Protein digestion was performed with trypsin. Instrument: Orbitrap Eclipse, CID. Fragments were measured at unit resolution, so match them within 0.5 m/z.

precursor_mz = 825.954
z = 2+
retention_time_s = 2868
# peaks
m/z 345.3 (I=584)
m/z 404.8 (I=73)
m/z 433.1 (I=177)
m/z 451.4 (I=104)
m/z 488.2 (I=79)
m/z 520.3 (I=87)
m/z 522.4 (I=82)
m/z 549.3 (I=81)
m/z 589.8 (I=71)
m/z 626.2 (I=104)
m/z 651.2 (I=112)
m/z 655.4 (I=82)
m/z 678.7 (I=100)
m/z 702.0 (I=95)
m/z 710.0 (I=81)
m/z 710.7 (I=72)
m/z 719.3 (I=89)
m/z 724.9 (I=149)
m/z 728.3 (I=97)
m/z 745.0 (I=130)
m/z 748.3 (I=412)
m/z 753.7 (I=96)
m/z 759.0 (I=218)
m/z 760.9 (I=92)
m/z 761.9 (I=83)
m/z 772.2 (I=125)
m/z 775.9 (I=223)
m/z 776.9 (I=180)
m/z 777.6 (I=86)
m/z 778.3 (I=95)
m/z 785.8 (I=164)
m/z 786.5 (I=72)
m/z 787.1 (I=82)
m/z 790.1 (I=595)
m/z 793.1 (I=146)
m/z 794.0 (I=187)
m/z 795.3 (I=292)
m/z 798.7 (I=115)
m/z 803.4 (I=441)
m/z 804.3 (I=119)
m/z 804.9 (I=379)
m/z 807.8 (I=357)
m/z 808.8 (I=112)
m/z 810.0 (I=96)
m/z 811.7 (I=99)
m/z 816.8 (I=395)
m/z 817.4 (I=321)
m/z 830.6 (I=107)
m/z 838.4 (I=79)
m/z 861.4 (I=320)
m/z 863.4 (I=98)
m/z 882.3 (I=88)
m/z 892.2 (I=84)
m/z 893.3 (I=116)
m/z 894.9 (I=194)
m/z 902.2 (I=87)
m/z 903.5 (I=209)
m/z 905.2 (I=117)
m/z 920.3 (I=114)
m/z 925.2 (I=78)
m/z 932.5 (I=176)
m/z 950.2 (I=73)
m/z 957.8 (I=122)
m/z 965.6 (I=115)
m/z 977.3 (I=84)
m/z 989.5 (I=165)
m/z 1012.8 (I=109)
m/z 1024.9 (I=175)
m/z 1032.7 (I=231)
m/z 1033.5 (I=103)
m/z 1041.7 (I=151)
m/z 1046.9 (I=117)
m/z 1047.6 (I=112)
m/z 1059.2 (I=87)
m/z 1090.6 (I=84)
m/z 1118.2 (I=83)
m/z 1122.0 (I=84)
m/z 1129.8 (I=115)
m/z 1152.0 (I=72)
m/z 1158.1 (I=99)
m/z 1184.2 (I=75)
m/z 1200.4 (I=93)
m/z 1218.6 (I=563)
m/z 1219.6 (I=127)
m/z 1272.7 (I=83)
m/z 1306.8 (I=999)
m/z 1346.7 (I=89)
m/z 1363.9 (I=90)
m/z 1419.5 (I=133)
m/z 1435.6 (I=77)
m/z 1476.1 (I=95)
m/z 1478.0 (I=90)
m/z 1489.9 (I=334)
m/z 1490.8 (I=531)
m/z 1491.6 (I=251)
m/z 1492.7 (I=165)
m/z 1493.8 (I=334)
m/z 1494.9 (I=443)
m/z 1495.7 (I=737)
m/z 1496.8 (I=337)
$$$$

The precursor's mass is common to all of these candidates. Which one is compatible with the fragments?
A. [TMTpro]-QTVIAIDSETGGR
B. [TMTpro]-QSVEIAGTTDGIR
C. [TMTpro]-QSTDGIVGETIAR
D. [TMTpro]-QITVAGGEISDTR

Result: B, [TMTpro]-QSVEIAGTTDGIR. Matching b and y ions: 5 for A, 15 for B, 6 for C and 5 for D.

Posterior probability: 99%
Fragment ions:
- 345.3: y3
- 433.1: b1
- 520.3: b2
- 719.3: y7
- 748.3: b4
- 790.1: y8
- 816.8: precursor-H2O^2+
- 861.4: b5
- 903.5: y9
- 932.5: b6
- 989.5: b7
- 1032.7: y10
- 1033.5: y10 iso1
- 1090.6: b8
- 1218.6: y12
- 1219.6: y12 iso1
- 1306.8: b10
- 1346.7: b11-NH3
- 1363.9: b11